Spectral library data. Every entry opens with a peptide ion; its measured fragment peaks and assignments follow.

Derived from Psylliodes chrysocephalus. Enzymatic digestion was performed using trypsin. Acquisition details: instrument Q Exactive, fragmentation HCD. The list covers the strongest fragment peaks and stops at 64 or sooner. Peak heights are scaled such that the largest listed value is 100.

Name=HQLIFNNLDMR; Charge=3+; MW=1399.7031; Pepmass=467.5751
101.072 ... 5.1 = imm Q
104.053 ... 6.0 = imm M
110.072 ... 16.9 = imm H
120.081 ... 100.0 = imm F
129.102 ... 11.3
136.076 ... 12.1
143.118 ... 8.9
147.113 ... 12.7
157.133 ... 25.7
159.091 ... 6.7
171.113 ... 9.8
173.128 ... 13.2
175.119 ... 16.8 = y(1)
183.149 ... 4.3
185.128 ... 7.0
185.165 ... 7.7
199.180 ... 20.1 = internal LI-CO
201.123 ... 7.5
217.137 ... 4.9
227.176 ... 7.8 = internal LI
232.653 ... 9.8
233.165 ... 49.9 = internal IF-CO
235.107 ... 12.6
242.150 ... 4.7 = internal QL
244.165 ... 22.9
249.097 ... 4.5 = b(2)-NH3
261.159 ... 21.8 = internal IF
262.116 ... 6.6 = internal FN
266.124 ... 28.6 = b(2)
306.159 ... 69.7 = y(2)
307.634 ... 5.7
331.208 ... 12.5
336.705 ... 13.0
361.197 ... 19.6 = b(3)-H2O
366.197 ... 6.4
379.209 ... 35.0 = b(3)
417.259 ... 23.6
421.187 ... 34.8 = y(3)
446.234 ... 9.2
459.254 ... 7.0
464.301 ... 6.1 = a(4)
492.293 ... 41.4 = b(4)
534.272 ... 12.0 = y(4)
561.263 ... 19.7
575.348 ... 4.1
595.307 ... 7.3
621.339 ... 5.5
623.381 ... 7.8
631.290 ... 5.1 = y(5)-NH3
639.363 ... 8.3 = b(5)
648.310 ... 9.3 = y(5)
672.409 ... 10.0
674.349 ... 53.2
702.440 ... 5.2
708.392 ... 15.8
728.300 ... 5.3
736.464 ... 7.5
745.327 ... 8.5 = y(6)-NH3
749.402 ... 8.1
753.399 ... 8.2 = b(6)
762.361 ... 7.1 = y(6)
821.412 ... 18.9
867.451 ... 6.5 = b(7)
875.370 ... 8.8
Certainty: 99%

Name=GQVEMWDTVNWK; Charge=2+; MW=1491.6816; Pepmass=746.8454
104.053 ... 14.3 = imm M
120.081 ... 14.9
129.066 ... 8.1
129.102 ... 9.7 = y(1)-H2O
130.086 ... 4.9 = y(1)-NH3
131.118 ... 6.8
136.076 ... 8.5
141.066 ... 4.2
143.118 ... 15.8
147.113 ... 10.5 = y(1)
152.034 ... 5.7
159.092 ... 9.4 = imm W
169.061 ... 26.0 = b(2)-NH3
171.113 ... 9.8
175.119 ... 8.9
183.149 ... 4.8
186.087 ... 100.0 = b(2)
187.145 ... 3.8
201.124 ... 9.3 = internal TV
215.139 ... 4.8
229.118 ... 18.0 = internal VE
233.096 ... 7.4 = internal EM-CO
233.164 ... 5.6
234.144 ... 4.9
240.134 ... 6.1
257.131 ... 4.9
258.107 ... 3.8
261.090 ... 12.9 = internal EM
261.158 ... 3.9
274.122 ... 9.7
283.111 ... 4.6
285.156 ... 22.3 = b(3)
300.173 ... 4.7
302.152 ... 4.4
315.130 ... 3.7
333.192 ... 12.1 = y(2)
397.171 ... 4.2 = b(4)-NH3
414.199 ... 9.6 = b(4)
418.137 ... 3.6
418.204 ... 4.1
430.205 ... 6.2 = y(3)-NH3
434.262 ... 6.6
447.235 ... 24.9 = y(3)
452.216 ... 4.7
531.219 ... 4.5
546.308 ... 7.6 = y(4)
562.322 ... 5.5
647.349 ... 13.5 = y(5)
675.406 ... 8.0
717.390 ... 11.6
762.378 ... 21.2 = y(6)
848.431 ... 13.8
948.457 ... 31.2 = y(7)
961.515 ... 8.9
1004.513 ... 4.5
1061.547 ... 17.9
1079.496 ... 25.5 = y(8)
1090.558 ... 7.0
1095.564 ... 4.9
1190.571 ... 11.3
1208.539 ... 22.9 = y(9)
1218.611 ... 8.9
1307.610 ... 12.8 = y(10)
1322.635 ... 3.7
Certainty: 99%

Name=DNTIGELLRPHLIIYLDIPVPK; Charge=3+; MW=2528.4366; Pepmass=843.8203
191.118 ... 12.0
200.139 ... 14.8
213.087 ... 5.9
219.113 ... 19.6
226.155 ... 9.6 = y(2)-H2O
230.077 ... 20.3 = b(2)
244.165 ... 60.2 = y(2)
273.119 ... 6.2
303.130 ... 6.4 = a(3)
313.114 ... 23.2 = b(3)-H2O
326.171 ... 10.2 = internal DIP
331.124 ... 29.0 = b(3)
332.193 ... 9.5
333.155 ... 72.4
358.208 ... 9.3
368.192 ... 11.0
386.203 ... 10.9 = internal NTIG
401.217 ... 7.7
418.245 ... 23.3
426.197 ... 8.4 = b(4)-H2O
440.287 ... 20.7 = y(4)
445.278 ... 6.1
446.237 ... 9.1
553.371 ... 16.8 = y(5)
568.297 ... 6.4
579.327 ... 11.0
623.831 ... 13.1 = b(11)^2+
666.376 ... 6.0
680.374 ... 14.5 = b(12)^2+
728.399 ... 6.5 = b(13)-NH3^2+
736.915 ... 14.7 = b(13)^2+
767.446 ... 9.7
793.457 ... 12.7 = b(14)^2+
796.403 ... 6.6
838.392 ... 11.9
874.988 ... 7.0 = b(15)^2+
879.948 ... 6.5
894.049 ... 5.9 = y(15)^2+
933.467 ... 6.1
936.498 ... 9.4
937.480 ... 8.9
944.545 ... 10.1 = y(8)
950.598 ... 6.7 = y(16)^2+
989.045 ... 27.5 = b(17)^2+
1012.542 ... 8.2 = b(9)
1033.534 ... 7.7
1038.521 ... 17.6
1042.536 ... 100.0
1043.578 ... 61.5
1044.126 ... 51.1
1045.580 ... 7.4 = b(18)^2+
1046.561 ... 9.3
1057.628 ... 9.0 = y(9)
1058.617 ... 5.7
1100.171 ... 14.8 = y(19)^2+
1151.190 ... 5.7
1151.602 ... 11.3
1156.107 ... 6.5
1170.712 ... 6.3 = y(10)
1172.668 ... 36.3
1288.663 ... 10.6
1403.690 ... 9.9
1533.887 ... 6.4
1646.942 ... 5.8
Certainty: 99%

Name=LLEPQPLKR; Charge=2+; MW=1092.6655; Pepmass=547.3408
82.049 ... 2.5
84.082 ... 2.1 = imm K-NH3
86.097 ... 97.6 = imm L/I
102.056 ... 3.6 = imm E
104.053 ... 7.2
127.076 ... 2.3
127.087 ... 88.1
129.103 ... 10.2
131.118 ... 6.0
133.043 ... 6.8
147.113 ... 9.4
160.095 ... 2.4
172.116 ... 2.2
173.128 ... 6.0
175.090 ... 97.2
175.116 ... 14.2 = y(1)
198.124 ... 2.4 = internal PQ-CO
199.181 ... 94.2 = a(2)
203.085 ... 79.6
215.139 ... 2.2 = internal LE-CO
217.137 ... 21.9
226.119 ... 21.3 = internal PQ
226.155 ... 7.6
227.175 ... 83.0 = b(2)
243.109 ... 2.4
243.134 ... 10.3 = internal LE
244.165 ... 51.5
245.131 ... 4.8
246.127 ... 2.3
274.123 ... 8.3
289.095 ... 9.5
305.115 ... 2.6
316.169 ... 5.2
333.194 ... 2.3
334.194 ... 5.4
335.198 ... 5.7
337.149 ... 6.6
339.239 ... 2.1 = internal PLK
352.217 ... 4.4
356.218 ... 14.6 = b(3)
369.734 ... 69.3 = y(6)^2+
375.205 ... 10.9
389.172 ... 7.9
403.139 ... 20.0
425.250 ... 57.1 = y(7)-H2O^2+
434.256 ... 10.9 = y(7)^2+
445.713 ... 17.5
489.246 ... 9.9
490.794 ... 7.1 = y(8)^2+
513.351 ... 38.1 = y(4)
516.222 ... 5.7
534.179 ... 12.0
571.264 ... 5.3
600.279 ... 7.3
617.308 ... 18.6
641.406 ... 2.8 = y(5)
647.261 ... 6.4
738.462 ... 100.0 = y(6)
760.307 ... 7.2
777.339 ... 70.8
849.490 ... 2.6 = y(7)-H2O
867.506 ... 34.3 = y(7)
890.422 ... 41.6
980.589 ... 2.6 = y(8)
Certainty: 99%

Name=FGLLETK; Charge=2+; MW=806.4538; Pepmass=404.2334
69.070 ... 2.7
70.066 ... 8.5
72.081 ... 29.5
84.045 ... 2.1 = imm E-H2O
84.081 ... 4.1 = imm K-NH3
86.097 ... 84.7 = imm L/I
86.102 ... 1.2
101.071 ... 1.7
117.103 ... 7.3
120.081 ... 100.0 = imm F
120.089 ... 1.8
129.102 ... 9.2 = y(1)-H2O
130.086 ... 4.1 = y(1)-NH3
136.076 ... 2.6
142.123 ... 5.9
143.117 ... 4.9 = internal GL-CO
147.113 ... 12.5 = y(1)
157.133 ... 2.3
159.092 ... 3.7
169.133 ... 2.1
171.112 ... 2.0 = internal GL
173.128 ... 11.0
175.119 ... 8.5
177.102 ... 8.6 = a(2)
183.150 ... 2.0
187.144 ... 15.0
191.117 ... 3.7
197.129 ... 1.8
199.180 ... 2.6
201.124 ... 3.1
205.097 ... 12.9 = b(2)
215.139 ... 7.1 = internal LE-CO
221.128 ... 2.1
229.154 ... 1.8
230.149 ... 3.3 = y(2)-H2O
232.111 ... 2.4
233.165 ... 2.0
243.080 ... 2.8
243.134 ... 2.2 = internal LE
248.161 ... 14.1 = y(2)
260.107 ... 3.3
284.196 ... 2.1 = internal GLL
294.181 ... 2.9
302.189 ... 1.6 = y(5)^2+
305.101 ... 1.6
318.183 ... 2.9 = b(3)
354.157 ... 2.2
357.249 ... 8.6
359.191 ... 3.9 = y(3)-H2O
361.199 ... 3.3
369.225 ... 1.5
377.203 ... 3.7 = y(3)
395.726 ... 1.0
396.218 ... 2.5
444.284 ... 3.6
490.286 ... 8.2 = y(4)
547.277 ... 10.4
591.349 ... 2.3
592.352 ... 7.4
603.369 ... 5.1 = y(5)
607.319 ... 1.8
660.393 ... 11.4 = y(6)
693.402 ... 6.7
707.309 ... 4.4
Certainty: 95%